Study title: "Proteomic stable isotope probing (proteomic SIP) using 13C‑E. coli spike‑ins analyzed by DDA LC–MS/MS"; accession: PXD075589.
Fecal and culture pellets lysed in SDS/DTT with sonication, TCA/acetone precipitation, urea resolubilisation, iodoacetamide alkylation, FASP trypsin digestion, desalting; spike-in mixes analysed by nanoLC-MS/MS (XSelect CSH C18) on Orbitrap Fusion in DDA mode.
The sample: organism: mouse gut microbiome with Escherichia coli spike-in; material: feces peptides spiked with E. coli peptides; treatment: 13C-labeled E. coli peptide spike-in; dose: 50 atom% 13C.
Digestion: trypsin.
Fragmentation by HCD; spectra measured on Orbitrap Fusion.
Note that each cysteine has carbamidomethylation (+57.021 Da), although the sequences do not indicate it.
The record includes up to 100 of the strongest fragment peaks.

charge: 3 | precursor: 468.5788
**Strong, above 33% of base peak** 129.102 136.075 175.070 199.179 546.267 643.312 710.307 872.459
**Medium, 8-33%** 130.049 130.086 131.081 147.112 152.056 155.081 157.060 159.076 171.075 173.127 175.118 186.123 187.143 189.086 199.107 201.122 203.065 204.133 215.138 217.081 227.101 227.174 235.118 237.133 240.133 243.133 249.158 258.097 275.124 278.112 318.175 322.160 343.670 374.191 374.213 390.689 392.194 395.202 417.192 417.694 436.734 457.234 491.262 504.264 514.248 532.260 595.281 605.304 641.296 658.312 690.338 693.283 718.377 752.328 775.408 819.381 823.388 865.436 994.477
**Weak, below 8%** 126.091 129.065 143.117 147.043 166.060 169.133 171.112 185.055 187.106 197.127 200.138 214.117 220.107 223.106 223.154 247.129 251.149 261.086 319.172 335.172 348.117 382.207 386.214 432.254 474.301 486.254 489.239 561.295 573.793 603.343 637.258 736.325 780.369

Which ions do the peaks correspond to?
- y(1)-H2O, 129.10
- y(9), 872.46
- y(4), 392.19
- y(2), 204.13
- b(5), 532.26
- y(1), 147.11
- a(5), 504.26
- y(9)²⁺, 436.73
- y(1)-NH3, 130.09
- y(8), 775.41
- y(6), 605.30
- y(2)-H2O, 186.12
- a(2), 131.08
- b(2), 159.08
- b(7)²⁺, 343.67
- b(4), 395.20
- b(9)²⁺, 457.23
- y(5), 491.26
- int(VHH), 374.19
- b(3)-H2O, 240.13
- b(5)-H2O, 514.25
- y(3), 335.17
- int(PGLN), 382.21
- y(11)²⁺, 573.79
- y(2)-NH3, 187.11

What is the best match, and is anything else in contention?
GTVHHPGLNVGMGK
Match probability: 0.99

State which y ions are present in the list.
y1, y2, y3, y4, y5, y6, y8, y9 and y11.